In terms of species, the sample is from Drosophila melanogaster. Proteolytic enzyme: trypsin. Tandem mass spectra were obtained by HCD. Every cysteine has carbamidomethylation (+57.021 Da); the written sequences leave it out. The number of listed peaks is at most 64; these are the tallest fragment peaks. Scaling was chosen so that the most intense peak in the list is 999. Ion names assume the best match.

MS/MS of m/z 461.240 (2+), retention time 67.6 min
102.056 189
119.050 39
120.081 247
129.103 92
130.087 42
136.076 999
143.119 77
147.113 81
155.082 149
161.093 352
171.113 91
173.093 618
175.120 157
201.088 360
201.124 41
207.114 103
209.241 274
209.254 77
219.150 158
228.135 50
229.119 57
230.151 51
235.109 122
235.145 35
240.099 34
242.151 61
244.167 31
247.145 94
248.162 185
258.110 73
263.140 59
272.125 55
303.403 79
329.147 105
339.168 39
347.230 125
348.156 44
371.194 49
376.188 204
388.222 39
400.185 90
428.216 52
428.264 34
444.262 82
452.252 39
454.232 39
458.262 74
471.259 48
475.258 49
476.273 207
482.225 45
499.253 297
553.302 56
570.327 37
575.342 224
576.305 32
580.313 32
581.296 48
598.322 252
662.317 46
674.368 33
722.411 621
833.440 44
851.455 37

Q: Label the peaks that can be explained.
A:
161.093 y2 +AA
171.113 b2 +VA
242.151 b3 +A
371.194 b4 +E
499.253 b5 +Q
598.322 b6 +V
662.317 y6-H2O
482.225 b5-NH3
580.313 b6-H2O
581.296 b6-NH3
143.119 a2
471.259 a5
570.327 a6
272.125 AAE internal
329.147 AEQ internal
400.185 AAEQ internal
428.216 AEQV internal
102.056 imm(E)
136.076 imm(Y)

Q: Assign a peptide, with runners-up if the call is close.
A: VAAEQVYAA [near certain, 99%]